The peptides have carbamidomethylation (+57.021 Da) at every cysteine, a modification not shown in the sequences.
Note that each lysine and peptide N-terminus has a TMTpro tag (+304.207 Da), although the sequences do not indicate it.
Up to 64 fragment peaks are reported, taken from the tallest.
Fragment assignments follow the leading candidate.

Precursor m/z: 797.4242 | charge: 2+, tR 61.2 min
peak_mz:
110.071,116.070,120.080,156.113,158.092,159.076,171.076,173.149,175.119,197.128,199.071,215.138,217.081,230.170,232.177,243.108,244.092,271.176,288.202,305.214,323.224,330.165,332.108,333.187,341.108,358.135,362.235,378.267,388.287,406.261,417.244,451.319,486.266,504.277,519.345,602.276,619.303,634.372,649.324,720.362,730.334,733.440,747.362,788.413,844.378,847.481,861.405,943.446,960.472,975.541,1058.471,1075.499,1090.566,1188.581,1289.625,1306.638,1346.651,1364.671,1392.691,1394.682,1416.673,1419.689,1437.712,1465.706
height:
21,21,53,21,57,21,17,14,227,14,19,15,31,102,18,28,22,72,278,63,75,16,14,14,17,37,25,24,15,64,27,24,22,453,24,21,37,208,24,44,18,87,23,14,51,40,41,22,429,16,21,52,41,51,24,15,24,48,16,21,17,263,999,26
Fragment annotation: [(175.119, "y1"), (288.202, "y2"), (417.244, "y3"), (504.277, "y4"), (619.303, "y5"), (747.362, "y6"), (861.405, "y7"), (960.472, "y8"), (1075.499, "y9"), (1188.581, "y10"), (406.261, "b1"), (519.345, "b2"), (634.372, "b3"), (733.440, "b4"), (847.481, "b5"), (975.541, "b6"), (1090.566, "b7"), (1306.638, "b9"), (158.092, "y1-NH3"), (271.176, "y2-NH3"), (486.266, "y4-H2O"), (602.276, "y5-NH3"), (730.334, "y6-NH3"), (844.378, "y7-NH3"), (943.446, "y8-NH3"), (1058.471, "y9-NH3"), (1289.625, "b9-NH3"), (378.267, "a1"), (788.413, "precursor-H2O++"), (199.071, "int SE-H2O"), (217.081, "int SE"), (243.108, "int NQ"), (244.092, "int QD"), (330.165, "int SEL"), (332.108, "int DSE"), (358.135, "int NQD"), (305.214, "intact tag")]
First choice: TLDVNQDSELR
Confidence: secure
Modified residues: only the fixed ones; Molecular formula: C60[13C]7H113N17[15N]2O25; Monoisotopic mass: 1592.8331 Da; Precursor mass error: +0.5 ppm; Explained intensity: 58%; Backbone bonds with an ion: 10 of 10; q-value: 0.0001; Protein: Protein S100-A13 (S100a13, P97352); Position in protein: 62-72; Observed mass: 1592.834 Da; Residues whose order the peaks leave open: none

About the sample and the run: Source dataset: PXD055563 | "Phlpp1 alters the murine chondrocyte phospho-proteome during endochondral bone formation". This one is from Mus musculus. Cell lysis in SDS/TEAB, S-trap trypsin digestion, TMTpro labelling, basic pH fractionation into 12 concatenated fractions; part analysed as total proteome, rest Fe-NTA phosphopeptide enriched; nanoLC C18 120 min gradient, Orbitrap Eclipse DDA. Recorded for this sample: material: chondrocytes; extract: total protein (unenriched); fraction: 04. Protease used: trypsin.